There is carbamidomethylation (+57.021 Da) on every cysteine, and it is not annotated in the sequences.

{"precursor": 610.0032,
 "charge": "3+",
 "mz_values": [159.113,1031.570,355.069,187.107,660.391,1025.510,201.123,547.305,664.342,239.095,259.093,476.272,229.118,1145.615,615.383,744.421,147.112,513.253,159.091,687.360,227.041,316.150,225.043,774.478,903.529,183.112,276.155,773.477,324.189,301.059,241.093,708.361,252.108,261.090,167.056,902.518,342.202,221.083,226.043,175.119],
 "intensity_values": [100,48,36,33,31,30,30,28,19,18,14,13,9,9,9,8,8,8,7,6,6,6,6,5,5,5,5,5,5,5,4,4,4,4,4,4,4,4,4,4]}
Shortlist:
1) EVLLDIGDVDEELLKK	0.90
Elemental formula: C81H138N18O29 | Theoretical neutral mass: 1826.9877 Da | Error: +0.0 ppm | Intensity explained: 11% | From protein: RRM domain-containing protein (rbmx-2, Q18318) | Species: Caenorhabditis elegans | Neutral mass: 1826.988 Da | Residues whose order the peaks leave open: E1-V2, D5-K15
Labelled peaks:
* 147.112 = y1
* 201.123 = a2
* 229.118 = b2
* 324.189 = b3-H2O
* 342.202 = b3
* 687.360 = y12++

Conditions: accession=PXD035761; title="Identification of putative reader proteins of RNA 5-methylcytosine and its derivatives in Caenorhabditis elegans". Sample from Caenorhabditis elegans. Recorded for this sample: material: whole worm lysate, RNA bait pulldown; time: gravid adult; medium: NGM plates with E. coli HB101. Enzyme used for proteolysis: trypsin. The instrument used was Q Exactive. The peak lists were processed by MaxQuant, which moves fragments of known charge to their 1+ m/z.